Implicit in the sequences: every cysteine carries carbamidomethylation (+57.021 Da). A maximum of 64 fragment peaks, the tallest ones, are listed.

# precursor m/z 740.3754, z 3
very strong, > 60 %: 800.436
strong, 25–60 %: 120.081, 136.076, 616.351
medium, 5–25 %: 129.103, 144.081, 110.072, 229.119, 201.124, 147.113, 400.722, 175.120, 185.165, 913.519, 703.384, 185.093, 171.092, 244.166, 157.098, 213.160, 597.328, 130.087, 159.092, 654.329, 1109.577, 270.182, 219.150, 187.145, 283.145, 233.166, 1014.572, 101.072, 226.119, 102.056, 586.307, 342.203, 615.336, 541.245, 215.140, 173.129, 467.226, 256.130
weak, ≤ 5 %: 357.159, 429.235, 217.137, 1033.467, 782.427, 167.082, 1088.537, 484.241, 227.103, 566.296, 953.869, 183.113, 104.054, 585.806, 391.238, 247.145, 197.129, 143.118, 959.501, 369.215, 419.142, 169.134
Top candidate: LDLSSVSSEDATTLPSPQMLK [almost certain]
Mods: none; Monoisotopic mass: 2218.1039 Da; Precursor mass error: +0.2 ppm; Intensity explained: 57%; Cleavages seen: 12 of 20
Labelled peaks:
m/z 101.072: immonium Q
m/z 102.056: immonium E
m/z 104.054: immonium M
m/z 129.103: y1-H2O
m/z 130.087: y1-NH3
m/z 147.113: y1
m/z 157.098: int PS-CO
m/z 167.082: int PS-H2O
m/z 185.093: int PS
m/z 187.145: int TL-CO
m/z 197.129: int TL-H2O
m/z 201.124: a2
m/z 215.140: int TL
m/z 226.119: int PQ
m/z 229.119: b2
m/z 342.203: b3
m/z 357.159: int PQM
m/z 391.238: y3
m/z 400.722: y7++
m/z 419.142: int SSED
m/z 429.235: b4
m/z 541.245: int PSPQM
m/z 597.328: b6-H2O
m/z 615.336: b6
m/z 616.351: y5
m/z 654.329: int PSPQML
m/z 703.384: y6
m/z 782.427: y7-H2O
m/z 800.436: y7
m/z 913.519: y8
m/z 1014.572: y9
m/z 1033.467: b10

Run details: Sample species: Homo sapiens. Experimental condition: material: bladder tissue; method: LC-MS/MS, Q Exactive HF. enzyme=trypsin. Peptides were fragmented with HCD.